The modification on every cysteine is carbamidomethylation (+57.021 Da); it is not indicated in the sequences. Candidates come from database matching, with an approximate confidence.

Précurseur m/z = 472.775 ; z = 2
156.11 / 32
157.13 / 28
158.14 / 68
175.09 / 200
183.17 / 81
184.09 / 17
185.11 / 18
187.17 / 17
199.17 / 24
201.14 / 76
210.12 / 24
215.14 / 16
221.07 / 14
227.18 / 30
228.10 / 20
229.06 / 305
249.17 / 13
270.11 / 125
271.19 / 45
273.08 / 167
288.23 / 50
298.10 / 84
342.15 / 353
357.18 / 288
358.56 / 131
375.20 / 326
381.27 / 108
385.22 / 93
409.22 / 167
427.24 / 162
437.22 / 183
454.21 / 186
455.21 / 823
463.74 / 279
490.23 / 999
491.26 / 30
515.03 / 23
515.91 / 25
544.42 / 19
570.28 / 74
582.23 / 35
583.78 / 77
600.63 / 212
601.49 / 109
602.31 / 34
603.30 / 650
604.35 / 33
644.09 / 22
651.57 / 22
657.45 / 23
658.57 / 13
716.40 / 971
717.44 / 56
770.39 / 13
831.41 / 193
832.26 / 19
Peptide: IDLIDSLR - 0.99
Modified residues: none
Molecular formula: C41H73N11O14
Theoretical neutral mass: 943.5338 Da
Share of listed intensity explained: 76%
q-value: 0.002
Measured neutral mass: 943.535 Da
Cleavage: one end was not made by the enzyme
Residues whose order the peaks leave open: none
Identified fragments:
490.23: y(4)+
716.40: y(6)+
455.21: b(4)+
603.30: y(5)+
342.15: b(3)+
375.20: y(3)+
229.06: b(2)+
357.18: y(3)-H2O+
463.74: precursor-H2O++
175.09: y(1)+
831.41: y(7)+
437.22: b(4)-H2O+
427.24: a(4)+
270.11: y(2)-H2O+
201.14: a(2)+
570.28: b(5)+
158.14: y(1)-NH3+
717.44: y(6)+ M+1
288.23: y(2)+
604.35: y(5)+ M+1
491.26: y(4)+ M+1
832.26: y(7)+ M+1
770.39: b(7)+

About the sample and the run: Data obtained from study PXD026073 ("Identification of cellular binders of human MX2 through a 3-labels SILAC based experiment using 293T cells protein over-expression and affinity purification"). Species of origin: Homo sapiens. Sample conditions: strain: 293T; material: cell lysate; extract: streptavidin affinity purification. Protease used: trypsin. Run on LTQ Orbitrap Velos. Fragments were measured at unit resolution, so match them within 0.5 m/z.